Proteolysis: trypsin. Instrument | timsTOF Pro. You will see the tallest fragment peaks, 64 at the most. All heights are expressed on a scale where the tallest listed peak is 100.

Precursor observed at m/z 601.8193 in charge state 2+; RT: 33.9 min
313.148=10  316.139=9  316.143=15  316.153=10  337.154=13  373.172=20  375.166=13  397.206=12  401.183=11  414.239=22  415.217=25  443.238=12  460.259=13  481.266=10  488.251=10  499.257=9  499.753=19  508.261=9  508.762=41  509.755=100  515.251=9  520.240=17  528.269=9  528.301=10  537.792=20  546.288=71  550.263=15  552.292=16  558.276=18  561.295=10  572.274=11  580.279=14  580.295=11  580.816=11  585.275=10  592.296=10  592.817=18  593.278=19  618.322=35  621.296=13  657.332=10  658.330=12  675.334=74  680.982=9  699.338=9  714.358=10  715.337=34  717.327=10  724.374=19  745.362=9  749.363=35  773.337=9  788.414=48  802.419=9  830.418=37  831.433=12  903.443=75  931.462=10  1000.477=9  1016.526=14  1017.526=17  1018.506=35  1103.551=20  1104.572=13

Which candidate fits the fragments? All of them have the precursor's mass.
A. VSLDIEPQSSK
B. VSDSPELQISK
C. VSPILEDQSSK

A fits best. The number of matched b and y ions is 10 for A, 4 for B and 4 for C.

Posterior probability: 0.99
Fragment ions: 313.148 -> int(PQS), 397.206 -> b4-H2O, 415.217 -> b4, 499.753 -> y9-H2O(2+), 508.762 -> y9(2+), 528.269 -> y5-H2O, 528.301 -> b5, 546.288 -> y5, 552.292 -> y10(2+), 592.817 -> parent-H2O(2+), 657.332 -> y6-H2O, 675.334 -> y6, 788.414 -> y7, 903.443 -> y8, 1016.526 -> y9, 1017.526 -> y9+i, 1103.551 -> y10